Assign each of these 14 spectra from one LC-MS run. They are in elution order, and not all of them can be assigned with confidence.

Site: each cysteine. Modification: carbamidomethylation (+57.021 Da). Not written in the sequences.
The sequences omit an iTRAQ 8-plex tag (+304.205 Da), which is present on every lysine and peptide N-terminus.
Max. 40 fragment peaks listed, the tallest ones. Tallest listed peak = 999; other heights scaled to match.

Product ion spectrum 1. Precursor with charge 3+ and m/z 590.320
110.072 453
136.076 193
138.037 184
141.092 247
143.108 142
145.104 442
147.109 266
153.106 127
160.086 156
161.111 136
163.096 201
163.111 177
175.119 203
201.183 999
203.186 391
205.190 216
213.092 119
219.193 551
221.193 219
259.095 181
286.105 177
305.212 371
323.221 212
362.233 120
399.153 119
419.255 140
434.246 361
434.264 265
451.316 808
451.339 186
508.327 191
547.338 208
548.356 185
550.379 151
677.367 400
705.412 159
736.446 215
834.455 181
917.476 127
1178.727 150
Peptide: GSLDVEEQVGK
Confidence in the match: tentative, 60%
Lower-ranked matches: EIGGTRVYEERR (doubtful, 15%)
Matched peaks under the best match: {"451.316": "y_1 +K", "362.233": "b_1 +G", "677.367": "b_4 +SLD", "305.212": "tag ion"}

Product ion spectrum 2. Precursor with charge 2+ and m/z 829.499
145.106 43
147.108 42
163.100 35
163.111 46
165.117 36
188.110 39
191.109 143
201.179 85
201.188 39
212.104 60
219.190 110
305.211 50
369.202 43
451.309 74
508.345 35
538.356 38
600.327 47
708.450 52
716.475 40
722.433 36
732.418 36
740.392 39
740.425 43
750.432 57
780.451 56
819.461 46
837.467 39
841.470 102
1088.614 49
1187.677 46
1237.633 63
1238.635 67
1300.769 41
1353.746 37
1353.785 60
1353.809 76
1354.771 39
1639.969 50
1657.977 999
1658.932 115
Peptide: GTSSLSLSLGK
Confidence in the match: fairly confident, 90%
Monoisotopic mass: 1656.9872 Da
Matched intensity: 11%
Cleavages seen: 4 of 10
Order taken from the database: G1-L5, S8-L9, G10-K11
Matched peaks: {"508.345": "y_2 +GK", "708.450": "y_4 +SL", "750.432": "b_5", "837.467": "b_6 +S", "732.418": "b_5-H2O", "819.461": "b_6-H2O", "722.433": "a_5", "305.211": "tag ion"}

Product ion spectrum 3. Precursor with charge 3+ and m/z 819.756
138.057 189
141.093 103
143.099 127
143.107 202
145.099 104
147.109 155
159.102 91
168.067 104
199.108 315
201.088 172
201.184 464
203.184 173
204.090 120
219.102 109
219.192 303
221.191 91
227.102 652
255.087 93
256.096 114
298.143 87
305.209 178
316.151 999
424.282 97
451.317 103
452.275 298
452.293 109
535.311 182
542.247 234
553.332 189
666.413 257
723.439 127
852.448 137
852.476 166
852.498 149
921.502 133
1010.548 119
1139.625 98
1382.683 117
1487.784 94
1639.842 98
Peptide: FTLGESAENETKPEPEA
Confidence in the match: confident, 99%
Monoisotopic mass: 2456.2532 Da
Matched intensity: 54%
Cleavages seen: 9 of 16
Order taken from the database: S6-A7, E8-E10, T11-K12, P13-E14, P15-A17
Matched peaks: {"316.151": "y_3 +PEA", "542.247": "y_5 +PE", "452.275": "b_1 +F", "553.332": "b_2 +T", "666.413": "b_3 +L", "723.439": "b_4 +G", "852.476": "b_5 +E", "1010.548": "b_7 +SA", "1382.683": "b_10 +ENE", "201.088": "y_2-H2O", "298.143": "y_3-H2O", "535.311": "b_2-H2O", "921.502": "b_6-H2O", "424.282": "a_1", "199.108": "int. PE-CO", "227.102": "int. PE"}

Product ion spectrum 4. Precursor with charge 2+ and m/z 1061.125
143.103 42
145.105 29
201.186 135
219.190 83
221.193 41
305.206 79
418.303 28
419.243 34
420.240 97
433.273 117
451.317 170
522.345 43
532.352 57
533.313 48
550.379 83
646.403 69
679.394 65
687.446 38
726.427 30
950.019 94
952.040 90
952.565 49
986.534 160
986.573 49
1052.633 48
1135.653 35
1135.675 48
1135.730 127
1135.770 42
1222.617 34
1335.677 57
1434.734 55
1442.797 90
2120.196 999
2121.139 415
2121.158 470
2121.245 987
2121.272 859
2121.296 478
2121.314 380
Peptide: DLIGKPYGFAK
Confidence in the match: fairly confident, 90%
Monoisotopic mass: 2120.2762 Da
Matched intensity: 21%
Cleavages seen: 5 of 10
Order taken from the database: G4-K5, P6-F9
Matched peaks: {"451.317": "y_1 +K", "522.345": "y_2 +A", "986.573": "y_6", "420.240": "b_1 +D", "646.403": "b_3 +LI", "1135.730": "b_5 +GK", "1052.633": "parent-NH3++", "2121.272": "parent"}

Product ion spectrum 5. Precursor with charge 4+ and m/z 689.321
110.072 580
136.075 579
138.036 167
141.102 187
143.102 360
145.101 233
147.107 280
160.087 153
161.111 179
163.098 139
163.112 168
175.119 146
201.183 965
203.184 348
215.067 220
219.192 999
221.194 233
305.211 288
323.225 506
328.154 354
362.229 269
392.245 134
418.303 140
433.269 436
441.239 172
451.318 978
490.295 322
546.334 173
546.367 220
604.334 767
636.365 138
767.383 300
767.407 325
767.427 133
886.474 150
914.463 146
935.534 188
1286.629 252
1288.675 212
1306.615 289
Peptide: GQNYFICNFPGHCESGMK
Confidence in the match: fairly confident, 90%
Monoisotopic mass: 2753.2974 Da
Matched intensity: 37%
Cleavages seen: 7 of 17
Order taken from the database: I6-F9, P10-M17
Matched peaks: {"451.318": "y_1 +K", "1306.615": "y_9", "362.229": "b_1 +G", "490.295": "b_2 +Q", "604.334": "b_3 +N", "767.407": "b_4 +Y", "914.463": "b_5 +F", "886.474": "a_5", "110.072": "H immonium", "136.075": "Y immonium", "305.211": "tag ion"}

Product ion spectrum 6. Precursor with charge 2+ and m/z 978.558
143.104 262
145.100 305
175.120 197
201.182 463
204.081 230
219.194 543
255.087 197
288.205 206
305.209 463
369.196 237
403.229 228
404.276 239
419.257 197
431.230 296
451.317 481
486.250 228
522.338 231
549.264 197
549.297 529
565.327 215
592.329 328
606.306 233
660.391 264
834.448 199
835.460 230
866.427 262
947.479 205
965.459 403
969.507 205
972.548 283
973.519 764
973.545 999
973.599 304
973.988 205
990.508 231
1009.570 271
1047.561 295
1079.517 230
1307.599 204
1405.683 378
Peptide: ATDEILSIEDNK
Confidence in the match: fairly confident, 90%
Monoisotopic mass: 1955.0673 Da
Matched intensity: 8%
Cleavages seen: 3 of 11
Order taken from the database: A1-D3, E4-I5, L6-N11
Matched peaks: {"451.317": "y_1 +K", "592.329": "b_3 +ATD", "834.448": "b_5 +EI"}

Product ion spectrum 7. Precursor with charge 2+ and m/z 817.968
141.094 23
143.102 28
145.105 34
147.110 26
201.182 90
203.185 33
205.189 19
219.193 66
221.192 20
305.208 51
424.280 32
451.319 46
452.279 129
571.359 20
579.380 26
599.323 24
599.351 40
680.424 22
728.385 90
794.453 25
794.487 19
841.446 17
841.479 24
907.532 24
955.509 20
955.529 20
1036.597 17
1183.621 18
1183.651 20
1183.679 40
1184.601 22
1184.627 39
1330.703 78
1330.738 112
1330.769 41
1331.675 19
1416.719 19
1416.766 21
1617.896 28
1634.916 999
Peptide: FFELNTGAK
Confidence in the match: confident, 99%
Monoisotopic mass: 1633.9289 Da
Matched intensity: 22%
Cleavages seen: 7 of 8
Order taken from the database: G7-A8
Matched peaks: {"451.319": "y_1 +K", "579.380": "y_3 +GA", "680.424": "y_4 +T", "1036.597": "y_7 +ELN", "1183.651": "y_8 +F", "452.279": "b_1 +F", "599.351": "b_2 +F", "728.385": "b_3 +E", "841.479": "b_4 +L", "955.529": "b_5 +N", "1184.627": "b_8 +TGA", "424.280": "a_1", "571.359": "a_2"}

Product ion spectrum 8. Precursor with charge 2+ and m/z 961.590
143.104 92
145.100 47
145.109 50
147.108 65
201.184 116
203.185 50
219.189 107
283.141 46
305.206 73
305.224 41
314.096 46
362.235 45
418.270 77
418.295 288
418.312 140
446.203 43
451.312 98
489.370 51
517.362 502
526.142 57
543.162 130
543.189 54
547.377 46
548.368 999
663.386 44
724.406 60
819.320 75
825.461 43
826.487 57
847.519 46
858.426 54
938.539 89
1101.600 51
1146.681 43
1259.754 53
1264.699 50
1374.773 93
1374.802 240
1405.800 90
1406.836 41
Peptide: IVPGQYLAIDPK
Confidence in the match: confident, 99%
Monoisotopic mass: 1921.1498 Da
Matched intensity: 58%
Cleavages seen: 7 of 11
Order taken from the database: P3-L7
Matched peaks: {"451.312": "y_1 +K", "548.368": "y_2 +P", "663.386": "y_3 +D", "847.519": "y_5 +AI", "1405.800": "y_10", "418.295": "b_1 +I", "517.362": "b_2 +V", "1146.681": "b_8", "1259.754": "b_9 +I", "1374.802": "b_10 +D", "489.370": "a_2", "283.141": "int. PGQ", "446.203": "int. PGQY"}

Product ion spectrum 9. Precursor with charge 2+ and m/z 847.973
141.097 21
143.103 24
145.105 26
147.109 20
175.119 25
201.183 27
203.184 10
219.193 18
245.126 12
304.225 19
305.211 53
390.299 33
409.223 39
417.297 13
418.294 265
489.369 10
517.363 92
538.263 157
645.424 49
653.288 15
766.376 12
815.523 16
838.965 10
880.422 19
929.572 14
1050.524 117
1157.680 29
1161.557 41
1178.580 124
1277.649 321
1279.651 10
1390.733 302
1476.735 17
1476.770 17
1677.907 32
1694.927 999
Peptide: IVQGLNIDEFSR
Confidence in the match: confident, 99%
Monoisotopic mass: 1693.9306 Da
Matched intensity: 48%
Cleavages seen: 9 of 11
Order taken from the database: G4-L5, F10-S11
Matched peaks: {"175.119": "y_1 +R", "409.223": "y_3 +FS", "538.263": "y_4 +E", "653.288": "y_5 +D", "766.376": "y_6 +I", "880.422": "y_7 +N", "1050.524": "y_9 +GL", "1178.580": "y_10 +Q", "1277.649": "y_11 +V", "418.294": "b_1 +I", "517.363": "b_2 +V", "645.424": "b_3 +Q", "815.523": "b_5 +GL", "929.572": "b_6 +N", "1157.680": "b_8 +ID", "245.126": "y_2-NH3", "1161.557": "y_10-NH3", "390.299": "a_1", "489.369": "a_2", "838.965": "parent-H2O++", "305.211": "tag ion"}

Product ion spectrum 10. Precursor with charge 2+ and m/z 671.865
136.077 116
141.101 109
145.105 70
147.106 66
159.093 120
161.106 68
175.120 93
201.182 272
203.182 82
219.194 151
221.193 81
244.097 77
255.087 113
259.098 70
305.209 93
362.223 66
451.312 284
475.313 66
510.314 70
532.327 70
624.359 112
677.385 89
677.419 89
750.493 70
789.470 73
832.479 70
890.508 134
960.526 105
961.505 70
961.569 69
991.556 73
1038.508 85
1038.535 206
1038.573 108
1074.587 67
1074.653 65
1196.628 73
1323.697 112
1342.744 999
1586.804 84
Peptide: SSMLNALFR
Confidence in the match: tentative, 60%
Matched peaks: {"175.120": "y_1 +R", "1342.744": "parent"}

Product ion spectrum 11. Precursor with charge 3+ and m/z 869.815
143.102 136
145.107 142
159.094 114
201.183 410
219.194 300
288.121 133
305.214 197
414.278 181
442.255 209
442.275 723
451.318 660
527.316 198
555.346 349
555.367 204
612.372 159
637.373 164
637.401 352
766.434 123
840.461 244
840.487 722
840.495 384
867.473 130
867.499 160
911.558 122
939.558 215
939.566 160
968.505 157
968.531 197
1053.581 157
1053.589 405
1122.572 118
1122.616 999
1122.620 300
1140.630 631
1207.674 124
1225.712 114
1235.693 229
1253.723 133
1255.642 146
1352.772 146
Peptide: HIGIDVNSIVSEATTEWK
Confidence in the match: confident, 99%
Monoisotopic mass: 2606.4165 Da
Matched intensity: 59%
Cleavages seen: 14 of 17
Order taken from the database: I4-D5, S11-A13
Matched peaks: {"451.318": "y_1 +K", "637.401": "y_2 +W", "766.434": "y_3 +E", "867.499": "y_4 +T", "968.531": "y_5 +T", "1255.642": "y_8 +SEA", "442.275": "b_1 +H", "555.346": "b_2 +I", "612.372": "b_3 +G", "840.487": "b_5 +ID", "939.558": "b_6 +V", "1053.589": "b_7 +N", "1140.630": "b_8 +S", "1253.723": "b_9 +I", "1352.772": "b_10 +V", "1122.620": "b_8-H2O", "1235.693": "b_9-H2O", "414.278": "a_1", "911.558": "a_6", "1225.712": "a_9", "159.094": "W immonium", "305.214": "tag ion"}

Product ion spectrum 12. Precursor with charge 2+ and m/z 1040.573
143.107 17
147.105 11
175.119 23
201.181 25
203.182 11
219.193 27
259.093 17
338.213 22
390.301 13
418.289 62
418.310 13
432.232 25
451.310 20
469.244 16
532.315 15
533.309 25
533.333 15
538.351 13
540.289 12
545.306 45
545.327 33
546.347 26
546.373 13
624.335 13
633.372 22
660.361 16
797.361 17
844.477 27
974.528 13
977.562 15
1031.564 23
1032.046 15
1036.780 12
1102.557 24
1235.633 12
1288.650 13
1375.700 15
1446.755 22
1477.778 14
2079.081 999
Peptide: LNASQSLELAFNIAER
Confidence in the match: tentative, 60%
Matched peaks: {"175.119": "y_1 +R", "1477.778": "y_13", "418.289": "b_1 +L", "390.301": "a_1", "1031.564": "parent-H2O++", "1032.046": "parent-NH3++"}
Further peaks fit a co-eluting peptide: LQSASSVEEALDIAWR, charge 2, m/z 1040.07; its peaks: y_3 432.232, b_7 977.562, y_9 1102.557, y_11 1288.650

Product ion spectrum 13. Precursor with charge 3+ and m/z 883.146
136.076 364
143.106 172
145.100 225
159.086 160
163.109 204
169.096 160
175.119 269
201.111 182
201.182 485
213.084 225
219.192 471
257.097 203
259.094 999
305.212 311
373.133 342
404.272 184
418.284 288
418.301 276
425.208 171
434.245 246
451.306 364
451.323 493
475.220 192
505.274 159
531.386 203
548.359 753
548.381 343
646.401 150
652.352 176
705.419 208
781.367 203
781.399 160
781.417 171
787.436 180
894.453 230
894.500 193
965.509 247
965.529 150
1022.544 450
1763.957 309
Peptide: EAFELAGINADFFELQPK
Confidence in the match: fairly confident, 90%
Monoisotopic mass: 2646.4155 Da
Matched intensity: 20%
Cleavages seen: 7 of 17
Order taken from the database: E1-F3, I8-Q16
Matched peaks: {"451.323": "y_1 +K", "548.381": "y_2 +P", "652.352": "b_3 +EAF", "781.399": "b_4 +E", "894.500": "b_5 +L", "965.529": "b_6 +A", "1022.544": "b_7 +G", "305.212": "tag ion"}

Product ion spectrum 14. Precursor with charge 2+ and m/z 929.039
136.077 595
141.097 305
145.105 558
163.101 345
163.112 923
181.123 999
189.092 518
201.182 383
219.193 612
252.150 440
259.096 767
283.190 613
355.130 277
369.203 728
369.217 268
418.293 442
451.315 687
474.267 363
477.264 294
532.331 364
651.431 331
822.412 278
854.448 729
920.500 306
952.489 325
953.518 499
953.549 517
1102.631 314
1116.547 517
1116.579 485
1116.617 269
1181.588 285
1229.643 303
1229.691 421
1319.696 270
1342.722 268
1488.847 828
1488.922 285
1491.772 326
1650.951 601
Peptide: IALVDALAQQIQNR
Confidence in the match: tentative, 60%
Lower-ranked matches: AAETQRSTGTVK (doubtful, 10%)
Matched peaks under the best match: {"418.293": "b_1 +I", "953.518": "y_8-NH3", "477.264": "y_8-NH3++"}

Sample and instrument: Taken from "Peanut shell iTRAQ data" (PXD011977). The sample comes from Arachis hypogaea. Sample conditions: run type: fraction series; material: shell; extract: high-pH reversed-phase peptide fraction; itraq channels: mixed treatment conditions. The proteins were cleaved with trypsin. The instrument was TripleTOF 5600.